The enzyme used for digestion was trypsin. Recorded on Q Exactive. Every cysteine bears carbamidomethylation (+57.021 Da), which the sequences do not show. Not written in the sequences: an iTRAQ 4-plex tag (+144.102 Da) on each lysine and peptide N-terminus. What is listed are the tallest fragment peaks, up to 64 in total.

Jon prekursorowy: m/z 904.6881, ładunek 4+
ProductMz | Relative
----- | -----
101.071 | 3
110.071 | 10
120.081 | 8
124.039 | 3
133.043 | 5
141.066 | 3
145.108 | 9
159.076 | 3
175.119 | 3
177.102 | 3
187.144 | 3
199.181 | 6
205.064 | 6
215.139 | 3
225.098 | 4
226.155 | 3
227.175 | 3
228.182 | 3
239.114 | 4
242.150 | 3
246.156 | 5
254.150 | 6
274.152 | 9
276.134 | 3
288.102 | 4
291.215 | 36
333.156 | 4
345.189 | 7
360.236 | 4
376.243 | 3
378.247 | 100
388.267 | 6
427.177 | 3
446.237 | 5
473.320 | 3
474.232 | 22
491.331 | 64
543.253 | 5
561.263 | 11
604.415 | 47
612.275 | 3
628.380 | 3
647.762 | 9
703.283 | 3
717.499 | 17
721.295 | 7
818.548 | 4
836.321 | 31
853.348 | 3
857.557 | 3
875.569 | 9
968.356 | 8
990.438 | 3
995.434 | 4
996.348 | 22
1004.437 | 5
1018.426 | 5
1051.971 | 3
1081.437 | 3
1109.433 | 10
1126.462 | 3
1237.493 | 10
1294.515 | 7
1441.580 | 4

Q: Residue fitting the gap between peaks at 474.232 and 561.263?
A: Here the gap is 87.031, a match for serine (S) with its residue mass of 87.032.

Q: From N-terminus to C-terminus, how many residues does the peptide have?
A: Number of residues: 32.

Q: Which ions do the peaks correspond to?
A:
- y2, 378.25
- y3, 491.33
- y4, 604.42
- y1, 291.22
- b6, 836.32
- b3, 474.23
- b7, 996.35
- y5, 717.50
- b4, 561.26
- immonium H, 110.07
- b8, 1109.43
- b9, 1237.49
- y7, 875.57
- b1, 274.15
- tag ion, 145.11
- a7, 968.36
- immonium F, 120.08
- b5, 721.30
- b2, 345.19
- b10, 1294.52
- internal-GM[+15.9949], 205.06
- internal-LL-CO, 199.18
- b4-H2O, 543.25
- a3, 446.24
- immonium C(cam), 133.04
- b16++, 1004.44
- a1, 246.16
- b16-H2O++, 995.43
- internal-QGF, 333.16
- y2-H2O, 360.24
- y6, 818.55
- internal-TH, 239.11
- b11, 1441.58
- internal-HS, 225.10
- internal-LL, 227.18
- immonium Q, 101.07
- internal-LT-CO, 187.14
- internal-LQ, 242.15
- b5-H2O, 703.28
- a8, 1081.44
- internal-LT, 215.14
- y3-H2O, 473.32
- b17-H2O++, 1051.97
- internal-GT-H2O, 141.07
- y7-H2O, 857.56
- internal-FQ, 276.13
- internal-GT, 159.08

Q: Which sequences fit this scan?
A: EAESCDCLQGFQLTHSLGGGTGSGM[+15.9949]GTLLISK [very strong]

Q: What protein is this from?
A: Tubulin beta-4A chain (Tubb4a, Q9D6F9), residues 123 to 154 (not unique: other genes encoding it, 2).

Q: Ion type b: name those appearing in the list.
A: b1, b2, b3, b4, b5, b6, b7, b8, b9, b10, b11 and b16.

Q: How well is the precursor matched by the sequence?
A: Against the calculated m/z of 904.6887, the error is -0.7 ppm.

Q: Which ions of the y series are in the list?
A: y1, y2, y3, y4, y5, y6 and y7.